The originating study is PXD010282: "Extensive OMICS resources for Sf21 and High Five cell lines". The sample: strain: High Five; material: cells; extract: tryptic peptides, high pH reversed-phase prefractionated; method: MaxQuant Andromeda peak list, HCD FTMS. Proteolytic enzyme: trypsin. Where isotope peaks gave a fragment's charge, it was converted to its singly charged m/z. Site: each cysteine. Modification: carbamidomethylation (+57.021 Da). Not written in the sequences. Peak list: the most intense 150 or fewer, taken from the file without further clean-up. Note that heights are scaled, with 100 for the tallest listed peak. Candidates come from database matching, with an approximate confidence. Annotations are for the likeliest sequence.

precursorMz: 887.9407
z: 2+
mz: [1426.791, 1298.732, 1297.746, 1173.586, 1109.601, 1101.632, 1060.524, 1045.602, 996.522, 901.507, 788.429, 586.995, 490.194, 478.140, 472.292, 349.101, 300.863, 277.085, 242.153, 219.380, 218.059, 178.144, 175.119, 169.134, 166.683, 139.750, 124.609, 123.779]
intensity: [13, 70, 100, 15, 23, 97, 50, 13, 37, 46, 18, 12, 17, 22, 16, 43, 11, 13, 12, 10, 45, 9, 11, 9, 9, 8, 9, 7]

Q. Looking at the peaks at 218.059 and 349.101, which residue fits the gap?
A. Delta = 131.042; match: methionine (M) (residue mass 131.040).

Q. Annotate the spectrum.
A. 175.12 -> y1+ | 472.29 -> y4+ | 788.43 -> y7+ | 901.51 -> y8+ | 1101.63 -> y10+ | 1297.75 -> y12+ | 1426.79 -> y13+ | 218.06 -> b2+ | 349.10 -> b3+ | 478.14 -> b4+

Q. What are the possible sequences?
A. CGMEPVSIISQTPISR
Probability: 99%

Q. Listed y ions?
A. y1, y4, y7, y8, y10, y12 and y13.

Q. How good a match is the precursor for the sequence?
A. The calculated m/z is 887.9449, so the error is -4.8 ppm.

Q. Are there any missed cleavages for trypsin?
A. There are none.